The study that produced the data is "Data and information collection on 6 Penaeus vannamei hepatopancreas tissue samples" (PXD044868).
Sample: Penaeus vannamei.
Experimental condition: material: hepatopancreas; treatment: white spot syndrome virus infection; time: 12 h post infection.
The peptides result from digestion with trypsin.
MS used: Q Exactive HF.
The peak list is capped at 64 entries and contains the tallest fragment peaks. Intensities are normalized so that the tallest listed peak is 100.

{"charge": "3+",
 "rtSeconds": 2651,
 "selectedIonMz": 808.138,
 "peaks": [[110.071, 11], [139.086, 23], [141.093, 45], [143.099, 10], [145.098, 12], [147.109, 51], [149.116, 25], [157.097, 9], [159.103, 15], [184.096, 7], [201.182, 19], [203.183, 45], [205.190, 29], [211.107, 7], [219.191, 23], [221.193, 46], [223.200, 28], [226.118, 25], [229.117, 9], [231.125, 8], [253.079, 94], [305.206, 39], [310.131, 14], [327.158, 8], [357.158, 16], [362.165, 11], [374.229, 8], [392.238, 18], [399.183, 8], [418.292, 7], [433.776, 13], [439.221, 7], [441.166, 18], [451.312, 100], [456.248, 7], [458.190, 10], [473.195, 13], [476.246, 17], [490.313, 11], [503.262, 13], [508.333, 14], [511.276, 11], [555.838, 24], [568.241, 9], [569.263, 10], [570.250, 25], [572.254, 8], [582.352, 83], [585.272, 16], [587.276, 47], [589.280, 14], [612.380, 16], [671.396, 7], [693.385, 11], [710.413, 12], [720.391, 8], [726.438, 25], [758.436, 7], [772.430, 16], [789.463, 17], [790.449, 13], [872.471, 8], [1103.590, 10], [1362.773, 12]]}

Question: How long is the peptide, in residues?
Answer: Length: 13 residues.

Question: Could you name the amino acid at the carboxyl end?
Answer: That is lysine (K).

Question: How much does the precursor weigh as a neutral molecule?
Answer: Using (m/z − 1.00728) × 3, the mass is 2421.392 Da.

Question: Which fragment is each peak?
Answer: y1 451.31 | b7(2+) 726.44 | b4(2+) 555.84 | b5(2+) 612.38 | y2 508.33 | b2(2+) 433.78 | b3(2+) 490.31 | y5 872.47 | y4 758.44 | y3 671.40

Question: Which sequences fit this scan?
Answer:
1. [+304.2054]-K[+304.2054]EIMLLDVNSYGK[+304.2054], near certain

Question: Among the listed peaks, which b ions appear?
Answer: b2, b3, b4, b5 and b7.

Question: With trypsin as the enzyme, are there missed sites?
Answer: Cleavage was missed after K1, for a total of 1.